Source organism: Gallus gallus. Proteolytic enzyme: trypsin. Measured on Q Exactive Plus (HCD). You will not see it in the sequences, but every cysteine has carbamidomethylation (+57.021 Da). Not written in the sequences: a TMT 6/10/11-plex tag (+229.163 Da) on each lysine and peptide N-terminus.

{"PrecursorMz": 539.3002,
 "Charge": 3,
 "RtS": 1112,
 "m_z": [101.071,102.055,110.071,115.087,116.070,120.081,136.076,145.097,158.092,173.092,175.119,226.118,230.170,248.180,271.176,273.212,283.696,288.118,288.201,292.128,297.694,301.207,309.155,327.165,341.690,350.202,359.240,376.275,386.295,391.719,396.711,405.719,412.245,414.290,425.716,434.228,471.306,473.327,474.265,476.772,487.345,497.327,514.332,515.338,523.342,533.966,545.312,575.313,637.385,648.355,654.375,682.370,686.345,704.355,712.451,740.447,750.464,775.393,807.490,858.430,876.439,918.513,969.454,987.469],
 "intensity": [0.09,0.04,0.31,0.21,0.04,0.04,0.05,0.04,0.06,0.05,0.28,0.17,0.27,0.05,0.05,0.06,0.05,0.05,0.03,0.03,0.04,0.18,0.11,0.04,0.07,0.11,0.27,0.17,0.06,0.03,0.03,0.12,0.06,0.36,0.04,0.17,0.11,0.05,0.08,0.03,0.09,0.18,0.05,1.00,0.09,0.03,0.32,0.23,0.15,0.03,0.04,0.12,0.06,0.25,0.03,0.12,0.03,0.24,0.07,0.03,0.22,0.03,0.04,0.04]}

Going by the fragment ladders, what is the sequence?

The precursor at m/z 539.3002 with charge 3+ has a neutral mass of 1614.879 Da.

The y series is read from the C-terminus and starts from water plus a proton (19.018):
y1 175.119: +156.101 = R
y2 288.201: +113.082 = L/I
y3 359.240: +71.039 = A
y4 474.265: +115.025 = D
y5 575.313: +101.048 = T
y6 704.355: +129.042 = E
y7 775.393: +71.038 = A
y8 876.439: +101.046 = T
From the last y ion up to MH+: 739.45 = residues left unassigned

Reading the b ions from the N-terminus, with a proton (1.007) as the start:
b1 301.207: +300.200 = A with the terminal +229.16
b2 414.290: +113.083 = L/I
b3 515.338: +101.048 = T
b5 740.447: +225.109 = possibly P + Q (order not shown)

These singly charged ions give only part of the sequence: ALT<225.109>TAETDALR. I and L are not distinguished.

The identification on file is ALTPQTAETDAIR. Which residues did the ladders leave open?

- PQ: calculated 225.111, observed 225.109
Total: 1614.878 Da calculated, 1614.879 Da from the precursor.

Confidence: secure, 99%
Assignments: 175.119 = y1, 288.201 = y2, 359.240 = y3, 474.265 = y4, 575.313 = y5, 704.355 = y6, 775.393 = y7, 876.439 = y8, 301.207 = b1, 414.290 = b2, 515.338 = b3, 740.447 = b5, 158.092 = y1-NH3, 271.176 = y2-NH3, 686.345 = y6-H2O, 858.430 = y8-H2O, 987.469 = y9-NH3, 497.327 = b3-H2O, 273.212 = a1, 386.295 = a2, 487.345 = a3, 712.451 = a5, 145.097 = internal TA-CO, 173.092 = internal TA, 226.118 = internal PQ, 288.118 = internal TDA, 309.155 = internal TPQ-H2O, 327.165 = internal TPQ, 101.071 = imm Q, 102.055 = imm E, 230.170 = intact tag